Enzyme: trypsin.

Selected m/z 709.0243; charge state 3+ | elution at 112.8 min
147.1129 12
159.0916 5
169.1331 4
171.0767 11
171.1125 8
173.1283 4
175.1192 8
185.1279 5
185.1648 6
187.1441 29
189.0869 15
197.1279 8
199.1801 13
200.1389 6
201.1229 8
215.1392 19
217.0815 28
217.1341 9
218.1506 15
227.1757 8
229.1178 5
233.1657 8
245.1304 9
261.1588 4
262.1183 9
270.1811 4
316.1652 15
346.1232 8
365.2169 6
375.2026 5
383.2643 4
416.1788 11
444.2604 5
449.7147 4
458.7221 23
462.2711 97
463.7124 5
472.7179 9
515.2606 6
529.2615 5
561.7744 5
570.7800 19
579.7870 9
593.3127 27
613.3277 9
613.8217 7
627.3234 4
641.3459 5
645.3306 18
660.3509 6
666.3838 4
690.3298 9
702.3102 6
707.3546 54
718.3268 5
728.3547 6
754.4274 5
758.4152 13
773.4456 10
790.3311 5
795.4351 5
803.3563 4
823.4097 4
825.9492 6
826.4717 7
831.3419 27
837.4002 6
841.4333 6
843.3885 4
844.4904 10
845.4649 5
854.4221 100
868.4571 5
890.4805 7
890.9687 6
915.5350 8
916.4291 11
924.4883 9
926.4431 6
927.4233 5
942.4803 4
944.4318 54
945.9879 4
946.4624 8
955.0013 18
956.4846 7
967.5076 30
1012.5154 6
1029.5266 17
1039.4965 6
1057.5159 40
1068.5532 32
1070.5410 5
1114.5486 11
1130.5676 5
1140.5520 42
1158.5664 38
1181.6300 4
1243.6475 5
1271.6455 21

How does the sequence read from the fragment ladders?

The precursor ion (m/z 709.0243, charge 3+) has a neutral mass of 2124.051 Da.

Stepping through the y ions from the C-terminus, beginning from water plus a proton (19.018):
y1 147.1129: +128.0951 = K
y2 218.1506: +71.0377 = A
y3 365.2169: +147.0663 = F
y4 462.2711: +97.0542 = P
y5 593.3127: +131.0416 = M
y6 707.3546: +114.0419 = N
y7 854.4221: +147.0675 = F
y8 967.5076: +113.0855 = L/I
y9 1068.5532: +101.0456 = T
y10 1181.6300: +113.0768 = L/I
Intact peptide (MH+) less the final y ion: 943.43 = a gap, not read here

The b ladder begins at 1.007 (a proton) and is read from the N-terminus:
b2 217.0815: +216.0742 = a gap that could be D + T, or E + S
b3 346.1232: +129.0417 = E
b? 702.3102: +356.1870 = a gap, not read here
b? 831.3419: +129.0317 = E
b? 944.4318: +113.0899 = L/I
b? 1057.5159: +113.0841 = L/I
b? 1158.5664: +101.0505 = T
b? 1271.6455: +113.0791 = L/I

Putting the steps together: <gap 216.0742>E<gap 356.1870>ELLTLFNMPFAK. This is not a full sequence. Mass does not tell L from I, so L stands for either.

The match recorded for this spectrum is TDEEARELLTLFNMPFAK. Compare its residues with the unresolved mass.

216.0742 Da is TD, whose residues add up to 216.075.
356.1870 Da is EAR, whose residues add up to 356.181.
The whole peptide comes to 2124.056 Da, against 2124.051 measured.

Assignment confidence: 0.99
Marked peaks: 147.1129 y1; 187.1441 internal LT-CO; 189.0869 a2; 197.1279 internal LT-H2O; 199.1801 internal LL-CO; 200.1389 y2-H2O; 201.1229 y2-NH3; 215.1392 internal LT; 217.0815 b2; 217.1341 internal PF-CO; 218.1506 y2; 227.1757 internal LL; 233.1657 internal LF-CO; 245.1304 internal PF; 261.1588 internal LF; 262.1183 internal FN; 316.1652 internal PFA; 346.1232 b3; 365.2169 y3; 375.2026 internal LFN; 416.1788 b7 2+; 444.2604 y4-H2O; 462.2711 y4; 463.7124 b8-H2O 2+; 472.7179 b8 2+; 529.2615 b9 2+; 570.7800 b10-H2O 2+; 579.7870 b10 2+; 593.3127 y5; 627.3234 b11-H2O 2+; 690.3298 y6-NH3; 702.3102 b6; 707.3546 y6; 803.3563 a7; 823.4097 b14-H2O 2+; 825.9492 y14 2+; 831.3419 b7; 837.4002 y7-NH3; 854.4221 y7; 890.4805 y15 2+; 944.4318 b8; 945.9879 y16-H2O 2+; 955.0013 y16 2+; 967.5076 y8; 1012.5154 y17 2+; 1029.5266 a9; 1039.4965 b9-H2O; 1057.5159 b9; 1068.5532 y9; 1130.5676 a10; 1140.5520 b10-H2O; 1158.5664 b10; 1181.6300 y10; 1243.6475 a11; 1271.6455 b11